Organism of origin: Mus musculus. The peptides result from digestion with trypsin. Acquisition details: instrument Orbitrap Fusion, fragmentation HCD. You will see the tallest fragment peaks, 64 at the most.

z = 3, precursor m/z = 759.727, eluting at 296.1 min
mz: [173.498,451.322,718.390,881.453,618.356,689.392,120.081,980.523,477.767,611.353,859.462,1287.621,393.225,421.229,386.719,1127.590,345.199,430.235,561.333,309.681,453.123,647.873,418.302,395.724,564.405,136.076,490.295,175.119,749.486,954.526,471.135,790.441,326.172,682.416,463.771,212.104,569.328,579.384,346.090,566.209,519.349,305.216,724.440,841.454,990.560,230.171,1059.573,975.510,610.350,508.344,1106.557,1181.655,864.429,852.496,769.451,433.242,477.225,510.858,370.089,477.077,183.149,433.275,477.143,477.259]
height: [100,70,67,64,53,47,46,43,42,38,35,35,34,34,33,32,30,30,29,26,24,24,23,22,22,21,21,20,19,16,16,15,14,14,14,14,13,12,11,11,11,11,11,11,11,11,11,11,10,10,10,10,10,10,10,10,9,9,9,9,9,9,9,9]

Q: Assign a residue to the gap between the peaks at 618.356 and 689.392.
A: Delta = 71.036; match: alanine (A) (residue mass 71.037).

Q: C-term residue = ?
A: Arginine (R)

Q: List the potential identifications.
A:
1. [TMTpro]-GGAAGATSLC[Carbamidomethyl]FVYPLDFAR	99%

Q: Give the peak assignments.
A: 120.081 = immonium F | 136.076 = immonium Y | 175.119 = y1 | 305.216 = whole tag | 326.172 = int. PLD | 393.225 = y3 | 490.295 = b3 | 561.333 = b4 | 618.356 = b5 | 689.392 = b6 | 718.390 = y6 | 790.441 = b7 | 859.462 = b8-H2O | 864.429 = y7-NH3 | 881.453 = y7 | 980.523 = y8 | 990.560 = b9 | 1127.590 = y9 | 1287.621 = y10

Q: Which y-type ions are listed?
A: y1, y3, y6, y7, y8, y9 and y10.